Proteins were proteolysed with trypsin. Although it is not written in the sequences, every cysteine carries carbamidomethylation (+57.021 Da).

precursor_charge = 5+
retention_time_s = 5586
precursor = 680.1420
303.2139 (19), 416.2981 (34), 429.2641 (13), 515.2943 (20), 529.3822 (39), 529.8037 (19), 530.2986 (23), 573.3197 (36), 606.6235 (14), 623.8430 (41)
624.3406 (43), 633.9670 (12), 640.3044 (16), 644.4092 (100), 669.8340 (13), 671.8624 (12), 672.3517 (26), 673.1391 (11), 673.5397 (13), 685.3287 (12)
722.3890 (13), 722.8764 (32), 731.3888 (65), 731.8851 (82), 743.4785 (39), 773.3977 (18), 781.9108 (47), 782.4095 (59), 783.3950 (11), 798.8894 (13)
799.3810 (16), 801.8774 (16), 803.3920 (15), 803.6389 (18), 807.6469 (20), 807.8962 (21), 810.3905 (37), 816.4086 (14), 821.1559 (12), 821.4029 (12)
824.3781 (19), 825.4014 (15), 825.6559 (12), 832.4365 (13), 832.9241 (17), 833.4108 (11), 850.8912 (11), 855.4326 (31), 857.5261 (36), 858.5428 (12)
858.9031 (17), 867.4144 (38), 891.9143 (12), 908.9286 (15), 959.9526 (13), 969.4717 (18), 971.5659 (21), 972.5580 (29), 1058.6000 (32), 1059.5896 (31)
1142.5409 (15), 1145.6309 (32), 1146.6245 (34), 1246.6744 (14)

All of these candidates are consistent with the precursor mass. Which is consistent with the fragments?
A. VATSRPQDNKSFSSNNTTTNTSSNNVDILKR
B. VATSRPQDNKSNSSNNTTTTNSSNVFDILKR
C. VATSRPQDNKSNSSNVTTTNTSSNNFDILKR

Best fit: A

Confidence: 99%
Fragment ions: y2 = 303.2139 | y3 = 416.2981 | y7(2+) = 429.2641 | b5 = 515.2943 | y4 = 529.3822 | y9(2+) = 529.8037 | y10(2+) = 573.3197 | y11(2+) = 623.8430 | y11(2+) 13C = 624.3406 | y5 = 644.4092 | y12-H2O(2+) = 671.8624 | y12-NH3(2+) = 672.3517 | b7-H2O = 722.3890 | y13-NH3(2+) = 722.8764 | y13(2+) = 731.3888 | y13(2+) 13C = 731.8851 | y6 = 743.4785 | y14-NH3(2+) = 773.3977 | y14(2+) = 781.9108 | y14(2+) 13C = 782.4095 | b15-NH3(2+) = 801.8774 | b15(2+) = 810.3905 | y15(2+) = 832.4365 | b8 = 855.4326 | y7 = 857.5261 | b16-NH3(2+) = 858.9031 | b16(2+) = 867.4144 | b17-H2O(2+) = 908.9286 | b18-NH3(2+) = 959.9526 | b9 = 969.4717 | y8 = 971.5659 | y9 = 1058.6000 | y10 = 1145.6309 | y10 13C = 1146.6245 | y11 = 1246.6744